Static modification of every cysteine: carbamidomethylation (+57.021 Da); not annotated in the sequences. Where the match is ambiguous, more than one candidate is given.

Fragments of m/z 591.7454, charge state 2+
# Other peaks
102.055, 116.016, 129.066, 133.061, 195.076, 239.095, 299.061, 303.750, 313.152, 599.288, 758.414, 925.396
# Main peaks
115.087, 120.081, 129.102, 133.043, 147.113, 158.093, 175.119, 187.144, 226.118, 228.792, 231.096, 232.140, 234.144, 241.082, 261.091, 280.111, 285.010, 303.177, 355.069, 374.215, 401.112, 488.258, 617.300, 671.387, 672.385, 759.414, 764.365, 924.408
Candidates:
* EECFENAAGR, 99%
Modifications: only the fixed ones | Calculated monoisotopic mass: 1181.4771 Da | Precursor mass error: -0.8 ppm | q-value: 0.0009 | Residues whose order the peaks leave open: E1-C3
Fragment ions: imm. C(cam) (133.043) | imm. F (120.081) | y1 (175.119) | y5 (488.258) | y6 (617.300) | b3-H2O (401.112) | y7 (764.365) | y4 (374.215) | y1-NH3 (158.093) | b2-H2O (241.082) | y3 (303.177) | a2 (231.096) | y2 (232.140) | y6-H2O (599.288) | a1 (102.055) | int AG (129.066)

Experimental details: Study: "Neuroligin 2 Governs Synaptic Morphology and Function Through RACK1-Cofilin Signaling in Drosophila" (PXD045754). Origin (species): Drosophila melanogaster. Conditions of this sample: extract: affinity pull-down. The peptides come from proteins digested with trypsin. Fragmentation was carried out by HCD, with Q Exactive as the instrument.